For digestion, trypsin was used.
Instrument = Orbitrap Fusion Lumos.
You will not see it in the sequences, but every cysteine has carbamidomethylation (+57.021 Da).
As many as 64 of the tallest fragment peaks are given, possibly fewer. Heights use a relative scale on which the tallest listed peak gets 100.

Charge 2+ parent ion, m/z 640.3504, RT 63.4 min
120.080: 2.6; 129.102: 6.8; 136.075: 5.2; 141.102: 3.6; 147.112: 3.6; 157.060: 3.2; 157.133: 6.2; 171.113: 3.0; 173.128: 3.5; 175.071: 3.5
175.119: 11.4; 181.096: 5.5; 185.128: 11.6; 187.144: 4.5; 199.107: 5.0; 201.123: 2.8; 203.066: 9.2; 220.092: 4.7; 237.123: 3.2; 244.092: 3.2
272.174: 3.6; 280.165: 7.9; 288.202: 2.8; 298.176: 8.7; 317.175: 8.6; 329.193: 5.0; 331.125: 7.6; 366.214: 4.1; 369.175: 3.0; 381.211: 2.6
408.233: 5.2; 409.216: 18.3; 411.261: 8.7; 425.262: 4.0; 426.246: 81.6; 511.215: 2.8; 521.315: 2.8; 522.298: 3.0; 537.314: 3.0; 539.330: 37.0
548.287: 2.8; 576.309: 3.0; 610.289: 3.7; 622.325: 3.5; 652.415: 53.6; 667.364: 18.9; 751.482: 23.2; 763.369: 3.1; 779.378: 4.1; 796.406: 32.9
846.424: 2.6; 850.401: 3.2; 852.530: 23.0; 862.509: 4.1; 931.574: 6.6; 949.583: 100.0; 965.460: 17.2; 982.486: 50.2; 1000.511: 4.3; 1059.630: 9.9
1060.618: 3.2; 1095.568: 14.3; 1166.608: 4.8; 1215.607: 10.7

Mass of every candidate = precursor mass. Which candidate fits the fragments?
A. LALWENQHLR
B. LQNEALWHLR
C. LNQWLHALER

Choice A, LALWENQHLR.

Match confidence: very high, 99%
Peak assignments: 157.133 (a2); 175.119 (y1); 185.128 (b2); 288.202 (y2); 408.233 (y3-NH3); 425.262 (y3); 548.287 (y8(2+)); 667.364 (y5); 779.378 (y6-NH3); 796.406 (y6); 965.460 (y7-NH3); 982.486 (y7); 1095.568 (y8); 1166.608 (y9)